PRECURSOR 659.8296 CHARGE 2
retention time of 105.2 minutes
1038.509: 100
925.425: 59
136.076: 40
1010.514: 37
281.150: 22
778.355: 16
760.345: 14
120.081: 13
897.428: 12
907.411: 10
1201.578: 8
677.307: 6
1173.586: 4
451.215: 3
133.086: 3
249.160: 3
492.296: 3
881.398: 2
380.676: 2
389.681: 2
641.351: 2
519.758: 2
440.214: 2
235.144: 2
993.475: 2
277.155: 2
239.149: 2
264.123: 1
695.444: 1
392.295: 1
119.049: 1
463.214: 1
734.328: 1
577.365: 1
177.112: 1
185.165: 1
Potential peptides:
#1 RMYPETFLYV	99%
Mods: none; Elemental formula: C63H91N13O16S; Error: +1.4 ppm; Intensity explained: 92%; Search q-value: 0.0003; Source protein: Dipeptidase 1 (DPEP1, P16444); Protein positions: 110-119; Precursor neutral mass: 1317.645 Da; Stretches of unproven order: R1-Y3, P4-E5
Ion assignments: 281.150 y2; 451.215 b3; 677.307 b5; 778.355 b6; 389.681 b6^2+; 925.425 b7; 463.214 b7^2+; 1038.509 b8; 519.758 b8^2+; 1201.578 b9; 760.345 b6-H2O; 380.676 b6-H2O^2+; 907.411 b7-H2O; 897.428 a7; 1010.514 a8; 249.160 LY-CO internal; 277.155 LY internal; 120.081 imm(F); 136.076 imm(Y)

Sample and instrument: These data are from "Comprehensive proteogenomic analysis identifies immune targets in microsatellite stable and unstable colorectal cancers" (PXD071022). The sample material stems from Homo sapiens. Sample conditions: material: primary tumor tissue (colon); clinical group: colorectal adenocarcinoma; extract: HLA class I peptides (W6/32 immunoprecipitation). Prep note: protease digestion skipped. The mass spectrometer used for acquisition was Orbitrap Ascend.